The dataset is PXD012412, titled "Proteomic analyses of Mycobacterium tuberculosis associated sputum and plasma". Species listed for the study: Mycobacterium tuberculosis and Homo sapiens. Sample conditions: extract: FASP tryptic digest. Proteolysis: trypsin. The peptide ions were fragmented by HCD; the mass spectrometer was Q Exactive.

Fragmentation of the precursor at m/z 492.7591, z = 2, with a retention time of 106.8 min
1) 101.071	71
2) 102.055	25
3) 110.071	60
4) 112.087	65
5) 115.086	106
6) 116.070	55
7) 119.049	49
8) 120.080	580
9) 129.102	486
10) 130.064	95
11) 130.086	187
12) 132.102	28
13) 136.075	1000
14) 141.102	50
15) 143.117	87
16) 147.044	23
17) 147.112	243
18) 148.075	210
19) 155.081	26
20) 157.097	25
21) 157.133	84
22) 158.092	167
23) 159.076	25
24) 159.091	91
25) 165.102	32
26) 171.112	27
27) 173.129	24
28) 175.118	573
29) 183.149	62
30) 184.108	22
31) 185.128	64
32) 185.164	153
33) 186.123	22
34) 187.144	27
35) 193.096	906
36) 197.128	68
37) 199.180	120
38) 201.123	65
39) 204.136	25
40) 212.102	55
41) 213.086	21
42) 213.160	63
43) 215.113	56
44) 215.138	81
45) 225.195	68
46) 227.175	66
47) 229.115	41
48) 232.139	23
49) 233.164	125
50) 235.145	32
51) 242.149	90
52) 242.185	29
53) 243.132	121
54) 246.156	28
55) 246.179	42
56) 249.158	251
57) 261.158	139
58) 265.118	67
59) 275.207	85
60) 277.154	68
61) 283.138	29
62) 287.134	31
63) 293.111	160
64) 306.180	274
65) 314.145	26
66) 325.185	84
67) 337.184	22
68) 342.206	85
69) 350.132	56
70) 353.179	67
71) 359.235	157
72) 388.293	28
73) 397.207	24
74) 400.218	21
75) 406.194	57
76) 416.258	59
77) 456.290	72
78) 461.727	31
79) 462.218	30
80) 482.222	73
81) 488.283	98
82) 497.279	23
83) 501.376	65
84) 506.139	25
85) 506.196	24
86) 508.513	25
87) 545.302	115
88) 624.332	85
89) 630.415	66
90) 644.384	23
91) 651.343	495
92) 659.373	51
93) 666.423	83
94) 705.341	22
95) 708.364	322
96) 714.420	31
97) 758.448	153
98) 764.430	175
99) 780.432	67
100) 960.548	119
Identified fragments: 102.055 -> E immonium | 112.087 -> R-17 immonium | 136.075 -> Y immonium | 158.092 -> y1-17 | 175.118 -> y1 | 193.096 -> a1 | 246.156 -> y2 | 306.180 -> a2 | 359.235 -> y3 | 406.194 -> int LYE | 488.283 -> y4 | 651.343 -> y5 | 764.430 -> y6
Likeliest peptide: (cam)-YLYEIAR
Chance of being right: 0.60